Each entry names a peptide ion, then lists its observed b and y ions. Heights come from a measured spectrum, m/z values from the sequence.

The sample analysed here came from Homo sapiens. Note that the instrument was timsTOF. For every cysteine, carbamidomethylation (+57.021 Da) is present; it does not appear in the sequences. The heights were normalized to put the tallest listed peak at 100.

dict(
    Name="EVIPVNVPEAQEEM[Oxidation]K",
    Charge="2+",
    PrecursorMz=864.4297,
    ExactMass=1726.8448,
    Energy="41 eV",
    moz=[439.255,751.329,342.202,229.118,1386.657,1190.536,977.424,1076.493,652.366,751.435],
    int=[100,93,69,55,51,47,39,27,22,21],
    label=["b4","y6","b3","b2","y12","y10","y8","y9","b6","b7"]
)

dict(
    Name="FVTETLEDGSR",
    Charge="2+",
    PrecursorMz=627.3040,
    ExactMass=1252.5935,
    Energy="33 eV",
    moz=[777.374,1007.464,676.326,319.172,578.282,563.242,1106.532,247.144,691.366,906.416,434.199,820.409],
    int=[100,89,89,63,59,56,51,39,31,29,24,16],
    label=["y7","y9","y6","y3","b5","y5","y10","b2","b6","y8","y4","b7"]
)

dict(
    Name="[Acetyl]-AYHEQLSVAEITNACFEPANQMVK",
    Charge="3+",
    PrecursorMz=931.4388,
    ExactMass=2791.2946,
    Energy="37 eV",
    moz=[377.222,692.841,532.266,277.118,749.862,755.345,916.456,246.181,585.775,1063.524,787.413,690.360,505.280,619.323,785.381,612.281,1223.555,394.210,1408.635,1208.547,647.800,1509.682],
    int=[100,98,95,90,89,88,86,77,73,70,66,64,63,62,62,61,42,39,29,20,9,9],
    label=["y3","b12 2+","y9 2+","b2","b13 2+","y13 2+","y8","y2","b10 2+","y9","y7","y6","y4","y5","b14 2+","y10 2+","y10","y7 2+","y12","b21 2+","y11 2+","y13"]
)

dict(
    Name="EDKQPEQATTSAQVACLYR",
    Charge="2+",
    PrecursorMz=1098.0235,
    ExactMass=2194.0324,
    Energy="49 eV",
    moz=[598.283,501.230,1168.578,373.172,781.403,682.334,926.421,1027.469,1694.817],
    int=[100,99,77,56,52,51,47,26,22],
    label=["b5","b4","y10","b3","y6","y5","b8","b9","y15"]
)

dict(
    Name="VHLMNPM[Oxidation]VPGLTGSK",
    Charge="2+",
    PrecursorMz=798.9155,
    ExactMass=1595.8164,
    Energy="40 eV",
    moz=[291.166,481.259,350.219,595.302,1116.572,659.372,1035.511,1002.529],
    int=[100,97,73,70,59,53,47,41],
    label=["y3","b4","b3","b5","y11","y7","b9","y10"]
)

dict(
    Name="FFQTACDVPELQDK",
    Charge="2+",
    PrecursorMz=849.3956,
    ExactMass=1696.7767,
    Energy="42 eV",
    moz=[729.378,295.144,524.250,943.473,828.446,1103.504,870.345,969.413,1066.466,503.282,1174.541,423.203,390.198,1275.589],
    int=[100,68,68,59,50,45,38,38,28,27,25,14,11,7],
    label=["y6","b2","b4","y8","y7","y9","b7","b8","b9","y4","y10","b3","y3","y11"]
)

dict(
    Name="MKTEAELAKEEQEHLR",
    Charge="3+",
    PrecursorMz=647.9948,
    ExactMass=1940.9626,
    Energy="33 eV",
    moz=[470.728,682.363,841.921,811.406,940.448,803.397,905.968,691.357,570.294,827.891,791.397,534.775,626.836,690.313,1068.543,425.262,874.434,1252.664,260.143,726.876,554.305,759.361,490.233,561.270,1139.580,1381.707],
    int=[100,88,67,59,50,48,46,45,43,42,41,40,34,33,33,29,29,28,26,24,24,21,18,13,11,10],
    label=["y7 2+","y5","y14 2+","y6","y7","b7","y15 2+","y11 2+","y9 2+","b14 2+","y13 2+","y8 2+","y10 2+","b6","y8","y3","b8","y10","b2","y12 2+","y4","b13 2+","b4","b5","y9","y11"]
)

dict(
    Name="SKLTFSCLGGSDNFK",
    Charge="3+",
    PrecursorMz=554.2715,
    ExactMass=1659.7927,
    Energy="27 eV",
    moz=[724.326,610.283,667.305,430.266,408.224,664.366,294.181,577.334,937.481,837.410,523.251,824.397],
    int=[100,46,37,32,31,29,28,23,23,19,14,5],
    label=["y7","y5","y6","b4","y3","b6","y2","b5","b8","y8","y4","b7"]
)

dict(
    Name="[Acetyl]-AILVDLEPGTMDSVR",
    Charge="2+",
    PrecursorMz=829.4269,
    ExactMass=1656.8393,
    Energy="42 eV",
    moz=[862.409,361.219,708.334,476.246,340.223,1219.562,1431.715,991.451,1051.567,607.287,765.356,1318.631,1104.535],
    int=[100,54,46,33,32,32,31,29,23,22,18,17,4],
    label=["y8","y3","y6","y4","b3","y11","y13","y9","b10","y5","y7","y12","y10"]
)

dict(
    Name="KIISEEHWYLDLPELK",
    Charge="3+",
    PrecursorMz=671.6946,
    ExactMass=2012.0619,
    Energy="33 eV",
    moz=[419.227,650.340,942.991,486.292,707.854,599.376,714.403,837.446,877.443,886.449,512.267,990.551,389.239,829.907,827.487,721.869,700.388,1023.526],
    int=[100,99,70,68,64,63,60,58,55,53,45,42,41,37,35,26,21,8],
    label=["b7 2+","b10 2+","y15 2+","y4","b11 2+","y5","y6","b7","b14 2+","y14 2+","b8 2+","y8","y3","y13 2+","y7","y11 2+","b6","b8"]
)

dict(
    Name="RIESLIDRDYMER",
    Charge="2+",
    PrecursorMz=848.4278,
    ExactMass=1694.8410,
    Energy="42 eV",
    moz=[598.265,1098.590,869.393,983.563,599.351,827.462,712.435],
    int=[100,87,73,54,52,51,49],
    label=["y4","b9","y6","b8","b5","b7","b6"]
)